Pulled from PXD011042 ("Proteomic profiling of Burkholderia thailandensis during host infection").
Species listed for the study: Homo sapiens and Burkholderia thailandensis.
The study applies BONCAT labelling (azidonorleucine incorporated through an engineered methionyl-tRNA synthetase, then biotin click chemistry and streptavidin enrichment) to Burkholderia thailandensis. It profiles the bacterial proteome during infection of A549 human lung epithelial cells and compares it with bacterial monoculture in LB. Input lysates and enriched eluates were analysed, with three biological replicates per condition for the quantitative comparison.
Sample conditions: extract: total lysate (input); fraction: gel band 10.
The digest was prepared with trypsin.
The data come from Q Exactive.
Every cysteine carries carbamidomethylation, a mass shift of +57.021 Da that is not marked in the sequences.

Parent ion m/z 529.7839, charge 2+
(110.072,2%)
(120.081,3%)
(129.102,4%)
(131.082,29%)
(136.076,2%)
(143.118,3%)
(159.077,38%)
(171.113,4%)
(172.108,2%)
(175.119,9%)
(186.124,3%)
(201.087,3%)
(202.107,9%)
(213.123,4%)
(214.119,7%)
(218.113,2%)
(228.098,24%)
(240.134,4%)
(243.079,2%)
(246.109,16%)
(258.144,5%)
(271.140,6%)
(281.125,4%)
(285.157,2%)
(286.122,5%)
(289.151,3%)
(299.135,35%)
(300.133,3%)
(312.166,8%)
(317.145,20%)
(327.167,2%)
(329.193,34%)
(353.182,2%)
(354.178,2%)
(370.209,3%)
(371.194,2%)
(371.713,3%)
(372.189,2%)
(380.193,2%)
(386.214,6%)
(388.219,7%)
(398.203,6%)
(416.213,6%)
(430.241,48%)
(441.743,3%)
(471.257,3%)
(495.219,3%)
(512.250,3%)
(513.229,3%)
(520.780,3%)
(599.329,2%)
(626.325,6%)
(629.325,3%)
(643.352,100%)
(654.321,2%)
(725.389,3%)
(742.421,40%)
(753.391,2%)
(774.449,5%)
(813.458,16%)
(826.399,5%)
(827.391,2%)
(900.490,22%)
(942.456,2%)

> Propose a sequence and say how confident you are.
SASAVNVTPGR
Match confidence: confident, 99%

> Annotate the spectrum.
643.35 is y6; 430.24 is y4; 742.42 is y7; 159.08 is b2; 299.14 is b4-H2O; 329.19 is y3; 131.08 is a2; 228.10 is b3-H2O; 900.49 is y9; 317.15 is b4; 813.46 is y8; 246.11 is b3; 175.12 is y1; 312.17 is y3-NH3; 388.22 is a5; 214.12 is internal VN; 416.21 is b5; 398.20 is b5-H2O; 626.33 is y6-NH3; 258.14 is internal SAV; 240.13 is internal SAV-H2O; 171.11 is internal AV; 143.12 is internal AV-CO; 513.23 is b6-NH3; 289.15 is a4; 441.74 is y9-H2O²⁺; 371.71 is y7²⁺; 725.39 is y7-NH3; 520.78 is prec-H2O²⁺; 186.12 is internal VN-CO; 629.33 is b7; 512.25 is b6-H2O; 372.19 is internal SAVN; 285.16 is internal AVN; 218.11 is a3